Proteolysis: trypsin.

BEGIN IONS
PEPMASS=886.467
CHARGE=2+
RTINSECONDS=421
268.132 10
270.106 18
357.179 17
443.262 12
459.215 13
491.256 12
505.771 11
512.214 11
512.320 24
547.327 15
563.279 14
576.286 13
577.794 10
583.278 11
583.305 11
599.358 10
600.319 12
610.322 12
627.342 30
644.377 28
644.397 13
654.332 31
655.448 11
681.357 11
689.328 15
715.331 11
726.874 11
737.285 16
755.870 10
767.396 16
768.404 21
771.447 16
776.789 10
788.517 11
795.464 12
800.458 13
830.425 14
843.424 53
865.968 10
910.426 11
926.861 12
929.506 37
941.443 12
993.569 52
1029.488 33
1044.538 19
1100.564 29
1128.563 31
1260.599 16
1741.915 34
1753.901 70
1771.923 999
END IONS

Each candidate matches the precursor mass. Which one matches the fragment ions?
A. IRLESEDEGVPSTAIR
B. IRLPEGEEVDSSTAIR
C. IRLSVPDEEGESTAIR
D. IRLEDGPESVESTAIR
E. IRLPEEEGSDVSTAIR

A

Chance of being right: 0.99
Explained peaks: 443.262 is y4-NH3 | 512.320 is b4 | 547.327 is y5 | 599.358 is b5 | 627.342 is y6-NH3 | 644.377 is y6 | 800.458 is y8 | 843.424 is b7 | 929.506 is y9 | 1029.488 is b9 | 1044.538 is y10 | 1100.564 is a10 | 1128.563 is b10 | 1260.599 is y12 | 1771.923 is parent